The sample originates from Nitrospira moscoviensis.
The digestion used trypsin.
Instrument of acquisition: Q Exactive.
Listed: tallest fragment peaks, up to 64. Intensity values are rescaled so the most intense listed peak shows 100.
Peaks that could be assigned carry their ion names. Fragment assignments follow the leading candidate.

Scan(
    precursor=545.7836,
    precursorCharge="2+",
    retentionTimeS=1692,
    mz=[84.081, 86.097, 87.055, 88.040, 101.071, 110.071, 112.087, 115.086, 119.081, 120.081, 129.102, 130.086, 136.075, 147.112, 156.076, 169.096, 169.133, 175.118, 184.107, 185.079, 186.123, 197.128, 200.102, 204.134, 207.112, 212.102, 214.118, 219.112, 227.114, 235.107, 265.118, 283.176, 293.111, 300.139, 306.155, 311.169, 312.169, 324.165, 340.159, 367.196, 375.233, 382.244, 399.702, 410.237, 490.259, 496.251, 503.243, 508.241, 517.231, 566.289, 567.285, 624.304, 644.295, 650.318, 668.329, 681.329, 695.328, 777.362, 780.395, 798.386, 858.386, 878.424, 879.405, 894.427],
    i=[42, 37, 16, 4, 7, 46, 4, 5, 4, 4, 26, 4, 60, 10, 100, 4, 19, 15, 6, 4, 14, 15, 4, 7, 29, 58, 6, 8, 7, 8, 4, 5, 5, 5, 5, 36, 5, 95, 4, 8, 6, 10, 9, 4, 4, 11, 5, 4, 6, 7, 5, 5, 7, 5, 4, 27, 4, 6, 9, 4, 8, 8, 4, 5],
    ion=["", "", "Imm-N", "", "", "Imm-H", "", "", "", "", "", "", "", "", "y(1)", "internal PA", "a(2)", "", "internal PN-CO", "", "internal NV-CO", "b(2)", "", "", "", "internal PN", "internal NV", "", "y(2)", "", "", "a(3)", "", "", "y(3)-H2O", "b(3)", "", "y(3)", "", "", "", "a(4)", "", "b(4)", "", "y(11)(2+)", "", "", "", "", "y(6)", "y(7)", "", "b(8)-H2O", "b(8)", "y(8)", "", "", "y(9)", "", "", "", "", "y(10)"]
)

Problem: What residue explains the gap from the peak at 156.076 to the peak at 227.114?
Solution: The two peaks differ by 71.038; this matches alanine (A), residue mass 71.037.

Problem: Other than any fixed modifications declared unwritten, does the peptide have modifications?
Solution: Modifications to report: none.

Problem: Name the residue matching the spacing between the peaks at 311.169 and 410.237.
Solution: The distance between the peaks is 99.068, which fits the residue mass of valine (V), 99.068.

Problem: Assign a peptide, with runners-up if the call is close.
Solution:
1. VPNVGGGSVPAH (prob. 0.99)

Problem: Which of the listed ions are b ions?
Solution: b2, b3, b4 and b8.

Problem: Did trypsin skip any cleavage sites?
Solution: Count: 0.